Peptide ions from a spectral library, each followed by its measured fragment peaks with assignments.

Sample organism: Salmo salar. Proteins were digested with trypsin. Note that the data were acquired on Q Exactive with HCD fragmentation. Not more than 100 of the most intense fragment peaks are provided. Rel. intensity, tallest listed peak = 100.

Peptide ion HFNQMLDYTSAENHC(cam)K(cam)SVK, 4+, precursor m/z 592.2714
101.0714|5 "immonium Q",
104.0533|74 "immonium M",
110.0716|33 "immonium H",
119.0493|4,
120.0810|5 "immonium F",
129.1023|20 "y1-H2O",
130.0865|15 "y1-NH3",
136.0757|87 "immonium Y",
136.0865|4,
147.1128|22 "y1",
159.0770|5 "internal-SA",
161.0929|3 "internal-TS-CO",
171.0764|9 "internal-TS-H2O",
183.1131|5,
189.0862|4 "internal-TS",
192.1019|8,
199.1076|5,
201.0865|3 "internal-AE",
201.1238|6 "internal-LD-CO",
217.1367|3,
227.1029|4,
229.1182|14 "internal-LD",
233.0924|4,
237.1226|7 "internal-YT-CO",
242.1137|5,
243.1086|5 "internal-NQ",
246.1816|8 "y2",
247.1088|3 "internal-YT-H2O",
250.1245|16,
251.1025|37 "internal-DY-CO",
255.6089|3 "b4-NH3++",
257.1395|14 "a2",
264.1216|13 "b4++",
265.1184|5 "internal-YT",
279.0983|11 "internal-DY",
283.1292|13,
285.1342|32 "b2",
329.6418|4 "b5++",
333.2132|14 "y3",
334.1393|5,
355.0694|5,
360.1584|4 "internal-MLD",
362.1335|4 "internal-DYT-H2O",
380.1456|3 "internal-DYT",
381.1676|17 "b3-H2O",
390.1751|5 "internal-FNQ",
399.1779|8 "b3",
416.2050|30,
449.1644|3,
465.2378|4 "y7++",
465.7335|3,
479.2662|4,
499.2384|8 "a4",
509.2202|4 "b4-H2O",
510.2194|4,
518.3267|6 "y4",
520.7518|4 "y8-H2O++",
527.2360|100 "b4",
527.3182|3,
529.7551|6 "y8++",
565.2704|8 "y9++",
565.7758|9 "y9++ isotope",
582.2787|8,
600.2807|4 "y10-NH3++",
600.7713|3,
608.7911|32 "y10++",
613.2573|3,
630.2791|7 "a5",
641.2490|8 "b5-NH3",
650.3079|7 "y11-H2O++",
650.8026|10 "y11-NH3++",
651.2950|7,
658.2744|48 "b5",
659.3118|41 "y11++",
667.2610|5,
678.3604|13 "y5",
726.3092|3,
731.8370|5 "y12-H2O++",
732.3333|6 "y12-NH3++",
740.8477|18 "y12++",
771.3544|5 "b6",
780.8408|3,
789.3510|6 "y13-H2O++",
789.8427|6 "y13-NH3++",
798.3625|22 "y13++",
815.4257|10 "y6",
846.3936|5 "y14-NH3++",
854.8969|5 "y14++",
855.3983|8 "y14++ isotope",
884.3631|3,
886.3888|18 "b7",
929.4554|7 "y7",
957.5212|5,
1041.4781|3 "y17++",
1058.4924|4 "y8",
1216.5562|6 "y10",
1299.5704|3,
1391.5018|3,
1633.0052|3,
2053.1177|3
Reliability: probable, 90%

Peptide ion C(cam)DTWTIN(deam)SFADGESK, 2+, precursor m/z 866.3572
101.1078|4 "immonium K",
110.0714|9,
120.0808|30 "immonium F",
122.5521|4,
129.0658|6,
129.1020|41 "y1-H2O",
130.0649|25,
130.0863|11 "y1-NH3",
131.0700|5,
132.0801|5,
133.0427|24 "a1",
136.0753|23,
138.0551|10,
139.0492|6,
147.1121|24 "y1",
157.0607|10,
159.0912|27 "immonium W",
173.1282|96,
173.9553|4,
175.1180|7,
185.0553|17,
187.1439|5,
199.1801|4,
201.1228|49 "internal-IN(deam)-CO",
216.0787|7,
217.0817|13 "internal-DT",
229.1181|17 "internal-IN(deam)",
230.0586|16,
234.1240|7,
234.1441|32 "y2",
242.1301|6,
248.0700|7 "a2",
249.1584|7,
254.1130|4,
256.1637|5,
258.0527|6 "b2-H2O",
260.1393|17 "internal-TW-CO",
262.1169|5,
264.0847|5,
270.0525|4,
270.1234|9 "internal-TW-H2O",
276.0646|76 "b2",
288.1332|18 "internal-TW",
292.1643|7,
310.1748|18,
316.1501|95 "internal-IN(deam)S",
331.2012|5,
333.0846|7,
342.2005|4,
350.1348|6 "internal-N(deam)SF",
359.1010|46 "b3-H2O",
360.0972|6,
371.1704|10,
377.1120|100 "b3",
389.1429|5,
393.2145|4,
401.2390|9,
411.2254|9,
420.2090|42 "y4",
421.1206|6,
429.2329|13,
460.1505|5,
501.1905|5,
514.3199|5,
517.1776|9,
519.1668|6,
535.2402|30 "y5",
536.2044|4,
545.1790|11 "b4-H2O",
567.3157|6,
602.2449|5,
606.2691|11 "y6",
628.2122|6,
646.2255|17 "b5-H2O",
719.8182|5 "y13-H2O++",
725.3779|5,
730.3688|10,
735.3430|4,
743.3681|5,
743.8731|6,
744.3768|7,
753.3355|13 "y7",
759.3140|5 "b6-H2O",
766.3511|5,
837.4186|5,
840.3722|34 "y8",
937.3997|5 "y9-H2O",
938.3780|7 "y9-NH3",
955.2206|6,
955.3982|65 "y9",
960.4639|6,
1057.7330|5,
1068.4813|22 "y10",
1169.5118|18,
1190.5022|16,
1303.5988|10,
1508.7659|5
Reliability: secure, 99%

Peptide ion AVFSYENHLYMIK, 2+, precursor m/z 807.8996
101.0712|7,
102.0556|5 "immonium E",
104.0532|18 "immonium M",
105.2116|4,
107.3424|3,
110.0715|14 "immonium H",
120.0808|100 "immonium F",
129.1019|29 "y1-H2O",
130.0863|27 "y1-NH3",
133.0423|5,
136.0756|33 "immonium Y",
143.1177|65 "a2",
147.1127|44 "y1",
154.0984|5,
171.0907|5,
171.1125|41 "b2",
173.4793|4,
175.1189|15,
181.0962|5,
185.1640|5,
200.1391|7,
201.1046|5,
207.1129|7 "internal-FS-CO",
210.0253|4,
217.0978|7 "internal-FS-H2O",
217.1366|4,
219.1488|4,
223.1063|8,
228.1346|9,
229.0990|5,
234.1238|5,
235.1078|8 "internal-FS",
244.0922|5 "internal-EN",
258.7252|4,
260.1967|19 "y2",
273.1615|5,
276.1650|7,
280.1108|10,
297.1258|6,
318.1812|6 "b3",
359.1743|6,
361.2950|4,
387.1987|6 "b4-H2O",
391.2350|8 "y3",
392.7043|4,
502.2592|13,
554.3047|8 "y4",
603.2396|4,
604.5958|4,
640.7996|5 "y10-NH3++",
649.3181|9 "y10++",
667.3856|5 "y5",
722.8502|11 "y11++",
740.3455|4,
743.3339|4,
744.3356|4,
744.8444|6,
755.3439|6,
772.3502|6,
778.8508|5,
804.4322|9 "y6",
821.5273|5,
863.3960|6,
891.3946|7,
907.4024|5,
918.4850|6 "y7",
966.4432|7,
1047.5057|6,
1185.4855|7,
1210.5760|7 "y9",
1297.6073|8 "y10",
1444.7166|6 "y11"
Reliability: secure, 99%